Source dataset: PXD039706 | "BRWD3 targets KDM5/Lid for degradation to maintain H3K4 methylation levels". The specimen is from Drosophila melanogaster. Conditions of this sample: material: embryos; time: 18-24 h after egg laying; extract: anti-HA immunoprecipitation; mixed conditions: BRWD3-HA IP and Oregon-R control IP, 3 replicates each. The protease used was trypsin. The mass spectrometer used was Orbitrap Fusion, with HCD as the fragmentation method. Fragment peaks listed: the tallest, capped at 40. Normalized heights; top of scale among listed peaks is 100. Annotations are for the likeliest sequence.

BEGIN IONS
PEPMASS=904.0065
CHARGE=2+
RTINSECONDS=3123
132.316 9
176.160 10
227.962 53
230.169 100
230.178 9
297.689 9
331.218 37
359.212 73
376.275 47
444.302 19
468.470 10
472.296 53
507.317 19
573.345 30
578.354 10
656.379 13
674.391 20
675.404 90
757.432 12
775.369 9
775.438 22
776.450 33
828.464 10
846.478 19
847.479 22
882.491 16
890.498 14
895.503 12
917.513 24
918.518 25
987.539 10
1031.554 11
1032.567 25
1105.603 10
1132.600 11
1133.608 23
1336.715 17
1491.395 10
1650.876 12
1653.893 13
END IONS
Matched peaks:
  376.275 y1 +K[TMT6plex]
  507.317 y2 +M
  578.354 y3 +A
  675.404 y4 +P
  776.450 y5 +T
  890.498 y6 +N
  1032.567 y8 +AA
  1133.608 y9 +T
  359.212 b1 +[TMT6plex]-E
  472.296 b2 +I
  573.345 b3 +T
  674.391 b4 +T
  775.438 b5 +T
  846.478 b6 +A
  917.513 b7 +A
  1031.554 b8 +N
  1132.600 b9 +T
  656.379 b4-H2O
  757.432 b5-H2O
  828.464 b6-H2O
  331.218 a1
  444.302 a2
  895.503 precursor-NH3++
  230.169 intact tag
  918.518 b7 iso1
First choice: [TMT6plex]-EITTTAANTPAMK[TMT6plex] (high)
Mods: a TMT 6/10/11-plex tag on the N-terminus and a TMT 6/10/11-plex tag on K13; Formula: C72[13C]8H137N17[15N]2O25S; Monoisotopic mass: 1805.9963 Da; Explained intensity: 77%; Cleavages seen: 12 of 12; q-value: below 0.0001